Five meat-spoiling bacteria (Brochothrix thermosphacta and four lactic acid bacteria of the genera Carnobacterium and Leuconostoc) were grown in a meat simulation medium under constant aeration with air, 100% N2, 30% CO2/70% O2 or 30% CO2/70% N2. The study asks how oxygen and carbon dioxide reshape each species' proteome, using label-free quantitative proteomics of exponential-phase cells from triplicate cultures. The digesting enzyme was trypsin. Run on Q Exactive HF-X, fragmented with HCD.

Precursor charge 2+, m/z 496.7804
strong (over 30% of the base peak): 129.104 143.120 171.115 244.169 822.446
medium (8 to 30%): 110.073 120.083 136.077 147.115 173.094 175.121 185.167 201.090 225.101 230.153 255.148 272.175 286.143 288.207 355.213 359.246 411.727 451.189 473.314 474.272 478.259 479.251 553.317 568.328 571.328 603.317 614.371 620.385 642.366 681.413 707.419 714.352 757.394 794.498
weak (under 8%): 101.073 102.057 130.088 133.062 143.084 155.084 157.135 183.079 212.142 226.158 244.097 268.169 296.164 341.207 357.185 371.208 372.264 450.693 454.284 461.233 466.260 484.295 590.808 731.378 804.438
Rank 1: GLDSFTKPK (99%)
Calculated mass: 991.5338 Da
Precursor mass error: +12.5 ppm
Species: Leuconostoc gasicomitatum
Matched peaks:
m/z 120.083: immonium F
m/z 129.104: y1-H2O
m/z 130.088: y1-NH3
m/z 143.120: a2
m/z 147.115: y1
m/z 171.115: b2
m/z 226.158: y2-H2O
m/z 244.169: y2
m/z 286.143: b3
m/z 372.264: y3
m/z 411.727: y7++
m/z 451.189: DSFT internal
m/z 473.314: y4
m/z 620.385: y5
m/z 707.419: y6
m/z 731.378: b7-H2O
m/z 804.438: y7-H2O
m/z 822.446: y7
Apparently also in the isolation window: VRDLSADQEDAIR, 3+, precursor 496.59. Ions: y1 175.121, y2 288.207, y3 359.246, b3 371.208, y4 474.272, b4 484.295, b5 571.328, y5 603.317, b6 642.366, b7 757.394